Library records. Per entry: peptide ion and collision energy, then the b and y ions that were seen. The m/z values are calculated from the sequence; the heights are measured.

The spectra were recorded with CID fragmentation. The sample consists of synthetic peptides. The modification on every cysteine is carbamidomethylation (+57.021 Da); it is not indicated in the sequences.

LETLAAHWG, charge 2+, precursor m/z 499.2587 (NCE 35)
(884.426 3) "y8"
(755.383 100) "y7"
(736.399 11) "b7"
(654.336 19) "y6"
(599.340 9) "b6"
(541.252 45) "y5"
(528.303 12) "b5"
(470.215 29) "y4"
(461.743 12) "b8++"
(457.266 16) "b4"
(442.717 2) "y8++"
(399.178 17) "y3"
(378.195 5) "y7++"
(368.703 2) "b7++"
(344.182 16) "b3"
(327.672 5) "y6++"
(262.119 7) "y2"
(243.134 41) "b2"

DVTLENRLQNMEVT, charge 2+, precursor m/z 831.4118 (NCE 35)
(1443.690 9) "b12"
(1314.647 9) "b11"
(1233.589 1) "y10"
(1183.607 7) "b10"
(1104.547 2) "y9"
(1069.564 21) "b9"
(941.505 11) "b8"
(773.898 3) "y13++"
(771.883 100) "b13++"
(724.364 3) "y12++"
(722.348 77) "b12++"
(721.319 5) "y6"
(672.320 2) "b6"
(657.827 8) "b11++"
(593.260 4) "y5"
(592.307 5) "b10++"
(558.277 1) "b5"
(479.217 2) "y4"
(348.177 2) "y3"

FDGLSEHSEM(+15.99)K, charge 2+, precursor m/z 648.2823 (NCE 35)
(1149.452 8) "b10"
(1148.489 1) "y10"
(1033.462 7) "y9"
(1002.416 19) "b9"
(976.440 2) "y8"
(873.374 5) "b8"
(863.356 40) "y7"
(786.342 14) "b7"
(776.324 10) "y6"
(575.229 18) "b10++"
(520.240 2) "b5"
(517.235 100) "y9++"
(510.223 16) "y4"
(501.712 2) "b9++"
(488.724 2) "y8++"
(437.190 1) "b8++"
(433.208 6) "b4"
(432.182 4) "y7++"
(423.191 2) "y3"
(388.666 3) "y6++"
(320.124 13) "b3"
(294.148 14) "y2"
(263.103 6) "b2"

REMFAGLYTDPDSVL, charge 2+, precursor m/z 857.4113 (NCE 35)
(1483.652 5) "b13"
(1396.620 4) "b12"
(1297.631 3) "y12"
(1184.541 63) "b10"
(1150.563 5) "y11"
(1079.526 8) "y10"
(1069.514 24) "b9"
(1022.504 3) "y9"
(968.466 33) "b8"
(909.420 51) "y8"
(805.403 75) "b7"
(791.864 100) "b14++"
(746.357 15) "y7"
(742.330 30) "b13++"
(698.814 6) "b12++"
(692.318 6) "b6"
(645.309 14) "y6"
(641.300 1) "b11++"
(635.297 14) "b5"
(592.774 5) "b10++"
(564.260 8) "b4"
(530.282 38) "y5"
(484.737 3) "b8++"
(417.191 3) "b3"

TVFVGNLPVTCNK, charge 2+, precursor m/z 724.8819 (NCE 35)
(1302.651 2) "b12"
(1248.641 9) "y11"
(1188.608 3) "b11"
(1101.572 16) "y10"
(1028.578 4) "b10"
(1002.504 58) "y9"
(945.482 20) "y8"
(927.530 13) "b9"
(831.439 15) "y7"
(731.409 12) "b7"
(718.355 31) "y6"
(624.824 100) "y11++"
(621.302 2) "y5"
(618.325 5) "b6"
(551.290 3) "y10++"
(522.234 35) "y4"
(504.282 4) "b5"
(447.260 10) "b4"
(421.186 9) "y3"
(348.192 14) "b3"
(261.156 2) "y2"

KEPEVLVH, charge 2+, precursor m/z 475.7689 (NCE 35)
(822.436 18) "y7"
(795.461 25) "b7"
(696.393 4) "b6"
(693.393 100) "y6"
(596.340 3) "y5"
(583.309 3) "b5"
(484.240 2) "b4"
(467.298 53) "y4"
(411.721 3) "y7++"
(398.234 1) "b7++"
(368.229 8) "y3"
(348.700 1) "b6++"
(347.200 11) "y6++"
(258.145 9) "b2"
(255.145 6) "y2"
(156.077 16) "y1"

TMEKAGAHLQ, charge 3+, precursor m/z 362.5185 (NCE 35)
(596.315 4) "y6"
(525.278 3) "y5"
(492.750 38) "y9++"
(470.239 19) "b9++"
(427.230 100) "y8++"
(413.697 4) "b8++"
(345.168 2) "b7++"
(298.661 2) "y6++"
(281.139 1) "b5++"
(260.160 3) "y2"
(233.095 10) "b2"
(147.076 7) "y1"